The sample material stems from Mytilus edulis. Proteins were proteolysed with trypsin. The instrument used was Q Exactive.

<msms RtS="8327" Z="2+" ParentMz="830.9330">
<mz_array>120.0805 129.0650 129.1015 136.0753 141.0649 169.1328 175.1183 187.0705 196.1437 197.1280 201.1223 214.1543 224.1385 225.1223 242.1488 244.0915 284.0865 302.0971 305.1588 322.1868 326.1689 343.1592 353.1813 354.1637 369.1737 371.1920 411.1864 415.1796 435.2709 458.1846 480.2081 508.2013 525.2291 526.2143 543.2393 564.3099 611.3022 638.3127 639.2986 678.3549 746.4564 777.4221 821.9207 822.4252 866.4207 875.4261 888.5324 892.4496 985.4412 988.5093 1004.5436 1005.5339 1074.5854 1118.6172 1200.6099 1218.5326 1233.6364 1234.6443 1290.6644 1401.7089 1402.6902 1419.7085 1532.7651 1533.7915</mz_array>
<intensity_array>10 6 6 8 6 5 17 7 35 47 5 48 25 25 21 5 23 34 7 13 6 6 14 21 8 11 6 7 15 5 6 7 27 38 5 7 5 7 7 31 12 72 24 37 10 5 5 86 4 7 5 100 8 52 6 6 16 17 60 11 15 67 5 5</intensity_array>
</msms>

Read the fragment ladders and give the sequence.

The neutral mass of the precursor (m/z 830.9330, 2+) is 1659.851 Da.

The y series is read from the C-terminus and starts from water plus a proton (19.018):
y1 175.1183: +156.1005 = R
y2 322.1868: +147.0685 = F
y3 435.2709: +113.0841 = L/I
y4 564.3099: +129.0390 = E
y5 678.3549: +114.0450 = N
y6 777.4221: +99.0672 = V
y7 892.4496: +115.0275 = D
y8 1005.5339: +113.0843 = L/I
y9 1118.6172: +113.0833 = L/I
y10 1233.6364: +115.0192 = D
y11 1290.6644: +57.0280 = G
y12 1419.7085: +129.0441 = E
Step from the last y ion to MH+: 241.15 = a gap that may be L/I + Q (this step gives no order)

The b-ion series, read from the N-terminus, with a start of 1.007 (one proton):
b2 242.1488: +241.1415 = a gap that may be L/I + Q (this step gives no order)
b3 371.1920: +129.0432 = E
b5 543.2393: +172.0473 = a gap that may be D + G (this step gives no order)

From these steps alone: [241.1415]EGDLLDVNELFR. Leu and Ile weigh the same, so both are written L.

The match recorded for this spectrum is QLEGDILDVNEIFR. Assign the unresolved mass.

Gap 241.1415 -> QL (241.143)
Its calculated mass is 1659.847 Da, and the precursor gives 1659.851.

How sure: 0.99
Annotated peaks: 175.1183 is y1, 322.1868 is y2, 435.2709 is y3, 564.3099 is y4, 678.3549 is y5, 777.4221 is y6, 892.4496 is y7, 1005.5339 is y8, 1118.6172 is y9, 1233.6364 is y10, 1290.6644 is y11, 1419.7085 is y12, 242.1488 is b2, 371.1920 is b3, 543.2393 is b5, 305.1588 is y2-NH3, 875.4261 is y7-NH3, 988.5093 is y8-NH3, 1401.7089 is y12-H2O, 1402.6902 is y12-NH3, 224.1385 is b2-H2O, 225.1223 is b2-NH3, 353.1813 is b3-H2O, 354.1637 is b3-NH3, 411.1864 is b4-NH3, 525.2291 is b5-H2O, 526.2143 is b5-NH3, 638.3127 is b6-H2O, 639.2986 is b6-NH3, 866.4207 is b8-H2O, 214.1543 is a2, 821.9207 is precursor-H2O²⁺, 187.0705 is int. EG, 244.0915 is int. NE, 284.0865 is int. EGD-H2O, 302.0971 is int. EGD, 343.1592 is int. VNE, 415.1796 is int. LEGD, 458.1846 is int. DVNE, 120.0805 is immonium F, 822.4252 is precursor-H2O²⁺ isotope, 1234.6443 is y10 isotope